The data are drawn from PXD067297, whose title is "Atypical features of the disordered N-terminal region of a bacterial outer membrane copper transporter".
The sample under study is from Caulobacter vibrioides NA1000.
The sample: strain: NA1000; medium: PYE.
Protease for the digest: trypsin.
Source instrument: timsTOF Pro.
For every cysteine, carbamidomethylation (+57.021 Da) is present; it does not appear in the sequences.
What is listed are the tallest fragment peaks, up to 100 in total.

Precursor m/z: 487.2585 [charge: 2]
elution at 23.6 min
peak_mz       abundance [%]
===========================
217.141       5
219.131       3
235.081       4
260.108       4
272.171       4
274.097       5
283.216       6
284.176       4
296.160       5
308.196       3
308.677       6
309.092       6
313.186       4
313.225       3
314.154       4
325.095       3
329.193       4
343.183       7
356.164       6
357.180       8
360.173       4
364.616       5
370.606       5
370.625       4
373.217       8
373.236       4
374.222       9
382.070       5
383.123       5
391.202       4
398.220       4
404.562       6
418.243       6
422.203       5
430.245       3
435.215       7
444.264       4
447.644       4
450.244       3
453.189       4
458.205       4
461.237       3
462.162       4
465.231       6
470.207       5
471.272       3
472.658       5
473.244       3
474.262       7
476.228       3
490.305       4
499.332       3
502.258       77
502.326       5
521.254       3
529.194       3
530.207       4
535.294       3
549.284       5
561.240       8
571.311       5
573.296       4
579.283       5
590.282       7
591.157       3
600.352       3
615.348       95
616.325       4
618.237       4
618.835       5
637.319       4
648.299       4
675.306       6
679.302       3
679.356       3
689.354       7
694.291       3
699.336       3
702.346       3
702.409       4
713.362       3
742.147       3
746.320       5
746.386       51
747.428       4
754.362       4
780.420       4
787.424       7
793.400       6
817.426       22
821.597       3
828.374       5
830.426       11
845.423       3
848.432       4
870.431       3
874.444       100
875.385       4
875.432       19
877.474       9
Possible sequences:
1) VGAMIETPR | 0.99
Share of listed intensity explained: 46%; Protein: ABC-type multidrug transport system, ATPase component (CCNA_01335, A0A0H3C936); Position in protein: 77-85; Observed mass: 972.502 Da
Ion assignments:
| m/z | ion |
|---|---|
| 272.17 | y2 +PR |
| 373.22 | y3 +T |
| 502.26 | y4 +E |
| 615.35 | y5 +I |
| 746.39 | y6 +M |
| 817.43 | y7 +A |
| 874.44 | y8 +G |
| 702.35 | b7 |
| 260.11 | int(GAM) |